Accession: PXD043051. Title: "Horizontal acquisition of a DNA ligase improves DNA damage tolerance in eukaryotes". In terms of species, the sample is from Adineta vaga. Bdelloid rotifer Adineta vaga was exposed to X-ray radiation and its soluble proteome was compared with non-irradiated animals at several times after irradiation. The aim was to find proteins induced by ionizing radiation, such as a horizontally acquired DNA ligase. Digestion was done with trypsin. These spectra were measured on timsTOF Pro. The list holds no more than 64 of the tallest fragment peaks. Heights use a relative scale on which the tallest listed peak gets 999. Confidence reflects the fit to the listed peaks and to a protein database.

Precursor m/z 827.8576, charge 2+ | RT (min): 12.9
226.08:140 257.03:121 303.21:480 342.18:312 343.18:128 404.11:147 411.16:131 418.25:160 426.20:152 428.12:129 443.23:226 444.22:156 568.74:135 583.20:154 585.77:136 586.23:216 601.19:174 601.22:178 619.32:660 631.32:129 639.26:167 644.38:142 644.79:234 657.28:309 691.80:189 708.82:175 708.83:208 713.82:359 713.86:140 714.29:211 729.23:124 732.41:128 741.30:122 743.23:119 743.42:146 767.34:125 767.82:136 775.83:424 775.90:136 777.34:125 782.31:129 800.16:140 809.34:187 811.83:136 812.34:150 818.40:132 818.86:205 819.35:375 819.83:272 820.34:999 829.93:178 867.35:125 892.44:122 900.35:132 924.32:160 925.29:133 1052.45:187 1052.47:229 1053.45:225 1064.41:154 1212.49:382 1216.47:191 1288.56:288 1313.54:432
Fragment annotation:
  303.21 y(2)+
  342.18 b(3)+
  426.20 b(4)-NH3+
  443.23 b(4)+
  586.23 b(5)-NH3+
  619.32 y(5)+
  657.28 y(10)++
  713.82 y(11)++
  732.41 y(6)+
  818.86 p-H2O++
  819.35 p-NH3++
  892.44 y(7)+
  1052.47 y(8)+
  1212.49 y(9)+
  1313.54 y(10)+
Leading candidate: NNITC(+57.02)C(+57.02)C(+57.02)ISNDKR (confidence 99%)
PTMs: carbamidomethylation on C5, carbamidomethylation on C6 and carbamidomethylation on C7; Calculated monoisotopic mass: 1653.7021 Da; Precursor mass error: -0.9 ppm; Cleavages seen: 8 of 12; Residues the ladder does not order: S9-D11, K12-R13